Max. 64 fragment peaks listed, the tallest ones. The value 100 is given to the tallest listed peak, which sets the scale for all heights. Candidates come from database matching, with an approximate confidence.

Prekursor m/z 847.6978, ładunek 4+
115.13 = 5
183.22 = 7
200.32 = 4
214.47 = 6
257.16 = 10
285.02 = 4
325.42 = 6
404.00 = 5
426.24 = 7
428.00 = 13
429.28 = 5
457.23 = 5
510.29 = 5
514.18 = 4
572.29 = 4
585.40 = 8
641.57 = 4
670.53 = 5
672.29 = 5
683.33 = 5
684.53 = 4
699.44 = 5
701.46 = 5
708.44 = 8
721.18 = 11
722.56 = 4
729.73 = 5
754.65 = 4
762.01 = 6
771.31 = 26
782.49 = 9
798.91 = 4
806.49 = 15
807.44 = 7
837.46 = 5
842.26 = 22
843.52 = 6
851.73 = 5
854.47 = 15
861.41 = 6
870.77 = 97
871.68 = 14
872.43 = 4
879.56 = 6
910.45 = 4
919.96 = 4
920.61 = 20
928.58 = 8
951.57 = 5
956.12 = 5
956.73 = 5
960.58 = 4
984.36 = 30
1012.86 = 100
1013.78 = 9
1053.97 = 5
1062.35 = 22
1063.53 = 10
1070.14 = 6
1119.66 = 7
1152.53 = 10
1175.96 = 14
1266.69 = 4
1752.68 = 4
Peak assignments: {"672.29": "y5", "641.57": "y12 2+", "806.49": "y16 2+", "842.26": "y17 2+", "870.77": "y18 2+", "919.96": "y19 2+", "984.36": "y21 2+", "1012.86": "y22 2+", "1062.35": "y23 2+", "708.44": "y23 3+", "1175.96": "y26 2+", "854.47": "y28 3+", "257.16": "b3", "514.18": "b6", "1152.53": "b14", "1053.97": "b26 2+", "426.24": "b5-NH3", "771.31": "b9 or y6"}
Likeliest peptide: GAQEGADAAGPIGGIVGGAVGAATGTIGGILGVEDRPR
Match probability: 0.90
Modified residues: none
Theoretical neutral mass: 3386.7542 Da
Mass error: +2.3 ppm
From protein: DUF1236 domain-containing protein (BK022_06895, A0A1S1P7H2)
Protein positions: 32-69
Organism: Methylorubrum extorquens
Neutral mass: 3386.762 Da
Residues the ladder does not order: G1-Q3, E4-A6, D7-G10, P11-I12, G18-A19, A23-T26, I27-V33, E34-R38

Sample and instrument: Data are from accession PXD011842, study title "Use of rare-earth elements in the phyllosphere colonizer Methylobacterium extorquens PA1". The sample comes from Methylorubrum extorquens PA1. Sample conditions: strain: PA1; material: bacterial cells. Enzymatic digestion was performed using trypsin. Instrument: Orbitrap Fusion; fragmentation: HCD. Expect fragment mass errors of up to 0.5 m/z.